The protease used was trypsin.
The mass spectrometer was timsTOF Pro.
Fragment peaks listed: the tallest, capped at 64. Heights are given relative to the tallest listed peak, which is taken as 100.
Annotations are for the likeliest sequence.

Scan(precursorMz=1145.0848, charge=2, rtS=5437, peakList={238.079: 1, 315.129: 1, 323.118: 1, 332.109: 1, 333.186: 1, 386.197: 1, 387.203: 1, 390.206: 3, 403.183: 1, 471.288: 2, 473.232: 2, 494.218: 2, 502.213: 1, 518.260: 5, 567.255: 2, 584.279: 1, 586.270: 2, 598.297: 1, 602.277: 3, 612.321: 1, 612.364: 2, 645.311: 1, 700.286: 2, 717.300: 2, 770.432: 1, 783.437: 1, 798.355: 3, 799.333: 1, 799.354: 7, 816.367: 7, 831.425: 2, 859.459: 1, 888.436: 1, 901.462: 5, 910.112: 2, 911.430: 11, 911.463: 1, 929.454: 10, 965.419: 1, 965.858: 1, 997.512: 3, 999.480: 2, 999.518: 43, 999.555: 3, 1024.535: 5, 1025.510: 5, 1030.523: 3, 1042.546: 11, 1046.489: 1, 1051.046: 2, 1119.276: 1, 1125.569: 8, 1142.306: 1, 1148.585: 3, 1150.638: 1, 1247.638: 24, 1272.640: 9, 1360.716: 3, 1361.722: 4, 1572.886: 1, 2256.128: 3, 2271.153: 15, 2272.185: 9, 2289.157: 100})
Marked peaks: int SED = 332.109; y3 = 333.186; b4 = 386.197; y4 = 390.206; b5 = 473.232; y5 = 518.260; b6 = 602.277; b7 = 717.300; b8-18 = 798.355; b8-17 = 799.354; b8 = 816.367; y8 = 831.425; a9 = 901.462; b9-18 = 911.430; b9 = 929.454; y10 = 999.518; b10-18 = 1024.535; b10-17 = 1025.510; b10 = 1042.546; y20-17^2+ = 1051.046; b11-18 = 1125.569; y12 = 1247.638; b12-18 = 1272.640; y13 = 1360.716; y13 13C = 1361.722; y15 = 1572.886; precursor = 2289.157
First choice: GNTLSEDVLLTFPADVVQGSAR (99%)
Modified residues: none; Molecular formula: C99H161N27O35; Calculated monoisotopic mass: 2288.1648 Da; Share of listed intensity explained: 77%; Cleavages seen: 12 of 21; Protein: Alpha-2-macroglobulin-like (LOC113048781, A0A6P6K2K7); Residues: 935-956